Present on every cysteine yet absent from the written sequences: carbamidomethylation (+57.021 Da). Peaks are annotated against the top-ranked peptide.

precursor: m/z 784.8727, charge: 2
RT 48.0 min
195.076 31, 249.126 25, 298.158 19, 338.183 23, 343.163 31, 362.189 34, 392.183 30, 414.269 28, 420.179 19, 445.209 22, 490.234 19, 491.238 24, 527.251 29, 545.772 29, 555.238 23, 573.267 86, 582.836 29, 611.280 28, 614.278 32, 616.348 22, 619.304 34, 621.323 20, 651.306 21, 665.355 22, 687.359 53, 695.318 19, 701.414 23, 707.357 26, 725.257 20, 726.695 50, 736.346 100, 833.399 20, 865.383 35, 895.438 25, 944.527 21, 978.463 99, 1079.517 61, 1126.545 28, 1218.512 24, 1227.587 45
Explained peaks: 338.183 y2 +YR | 736.346 y5 +PWD | 865.383 y6 +E | 978.463 y7 +L | 1079.517 y8 +T | 343.163 b4 | 490.234 b5 +F | 833.399 b8 +TLE | 573.267 b6-H2O
Hits:
1. EGGVFTLEPWDYR [very high]
Molecular formula: C73H101N17O22; Mass error: +0.1 ppm; Matched intensity: 36%; Backbone bonds with an ion: 6 of 12; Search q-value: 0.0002; Protein: Peptidyl-dipeptidase DCP (CCNA_03816, A0A0H3CG38); Location: 350-362; Order taken from the database: E1-V4, P9-D11, Y12-R13

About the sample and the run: The specimen is from Caulobacter vibrioides NA1000. Experimental condition: strain: NA1000; medium: PYE. Protein digestion was performed with trypsin. The spectra were recorded on timsTOF Pro.